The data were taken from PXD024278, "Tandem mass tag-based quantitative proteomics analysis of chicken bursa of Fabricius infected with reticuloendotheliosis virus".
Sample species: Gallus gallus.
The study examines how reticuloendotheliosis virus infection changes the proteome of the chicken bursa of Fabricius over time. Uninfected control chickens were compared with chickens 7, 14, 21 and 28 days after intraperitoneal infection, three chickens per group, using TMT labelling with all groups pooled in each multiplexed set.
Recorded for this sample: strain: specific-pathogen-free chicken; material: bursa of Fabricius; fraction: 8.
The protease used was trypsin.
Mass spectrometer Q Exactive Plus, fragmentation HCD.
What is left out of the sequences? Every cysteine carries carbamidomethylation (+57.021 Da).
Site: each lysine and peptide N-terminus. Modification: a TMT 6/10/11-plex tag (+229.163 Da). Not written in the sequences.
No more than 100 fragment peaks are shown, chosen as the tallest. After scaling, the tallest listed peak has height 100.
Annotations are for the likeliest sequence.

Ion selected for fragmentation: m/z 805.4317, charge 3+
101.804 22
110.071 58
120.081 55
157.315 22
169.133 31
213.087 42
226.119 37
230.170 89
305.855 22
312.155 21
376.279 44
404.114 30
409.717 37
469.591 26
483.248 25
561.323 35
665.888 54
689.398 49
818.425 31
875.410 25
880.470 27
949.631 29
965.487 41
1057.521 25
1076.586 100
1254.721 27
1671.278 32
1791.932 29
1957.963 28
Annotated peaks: immonium F 120.081; cleaved tag 230.170; y1 376.279; b3 561.323; b5 818.425; y6 880.470; b6 965.487; y8 1076.586
Plausible peptides:
1) LAM(+15.99)QEFM(+15.99)ILPVGADNFK	90%
Modified residues: oxidation on M3 and oxidation on M7 | Molecular formula: C104[13C]8H178N22[15N]2O30S2 | Calculated monoisotopic mass: 2413.2791 Da | Precursor mass error: -2.4 ppm | Share of listed intensity explained: 39% | Bonds covered: 6 of 16 | Precursor neutral mass: 2413.273 Da | Order taken from the database: L1-M3, Q4-E5, M7-L9, P10-V11, G12-F16